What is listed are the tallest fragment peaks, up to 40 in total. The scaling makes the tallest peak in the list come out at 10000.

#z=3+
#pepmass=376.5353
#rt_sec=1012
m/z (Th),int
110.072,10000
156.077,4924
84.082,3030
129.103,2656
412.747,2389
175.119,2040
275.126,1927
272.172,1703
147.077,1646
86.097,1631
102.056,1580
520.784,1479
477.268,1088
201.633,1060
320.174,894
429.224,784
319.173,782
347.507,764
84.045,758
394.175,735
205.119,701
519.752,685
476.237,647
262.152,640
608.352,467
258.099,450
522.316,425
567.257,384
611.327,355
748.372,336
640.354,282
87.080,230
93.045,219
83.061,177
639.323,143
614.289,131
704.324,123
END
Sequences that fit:
- SSEHRVIGSR (99%)
Mods: none | Chemical formula: C45H78N18O16 | Error: -0.2 ppm | Matched intensity: 50% | Bond coverage: 6 of 9 | Order not fixed by the main ion series: H4-I7
Peak assignments: {"84.045": "immonium E-H2O", "86.097": "immonium L/I", "102.056": "immonium E", "110.072": "immonium H", "147.077": "a2", "175.119": "y1", "262.152": "y2", "319.173": "y3", "412.747": "y7++", "477.268": "y8++", "520.784": "y9++"}

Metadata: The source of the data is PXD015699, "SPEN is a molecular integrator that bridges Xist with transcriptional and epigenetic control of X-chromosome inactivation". The biological material was derived from Mus musculus. Recorded for this sample: material: nuclear extract; extract: GFP-trap immunoprecipitate. The protease used was trypsin. MS/MS on Q Exactive HF-X, fragmentation by HCD.